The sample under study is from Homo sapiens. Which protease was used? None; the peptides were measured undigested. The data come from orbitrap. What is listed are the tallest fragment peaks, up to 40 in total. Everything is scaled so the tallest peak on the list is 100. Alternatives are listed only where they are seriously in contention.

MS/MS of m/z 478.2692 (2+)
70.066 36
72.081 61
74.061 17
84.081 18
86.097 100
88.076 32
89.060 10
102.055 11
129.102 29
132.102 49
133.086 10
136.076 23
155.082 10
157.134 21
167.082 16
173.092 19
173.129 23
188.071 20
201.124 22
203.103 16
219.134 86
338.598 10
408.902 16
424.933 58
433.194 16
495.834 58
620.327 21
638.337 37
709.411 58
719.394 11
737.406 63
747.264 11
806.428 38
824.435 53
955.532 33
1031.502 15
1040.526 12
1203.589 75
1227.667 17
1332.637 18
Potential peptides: {"HRVTGSVSI": "very likely"}
Modifications: none
Chemical formula: C40H70N14O13
Error: -0.9 ppm
Bond coverage: 3 of 8
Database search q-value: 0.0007
Protein match: A-kinase anchor protein 9 (AKAP9, Q99996)
Protein's organism: Homo sapiens
Ions assigned: 86.10 -> immonium L/I | 219.13 -> y2 | 737.41 -> b7 | 72.08 -> immonium V | 709.41 -> a7 | 824.44 -> b8 | 132.10 -> y1 | 806.43 -> b8-18 | 638.34 -> b6 | 955.53 -> prec | 201.12 -> y2-18 | 620.33 -> b6-18 | 74.06 -> immonium T | 719.39 -> b7-18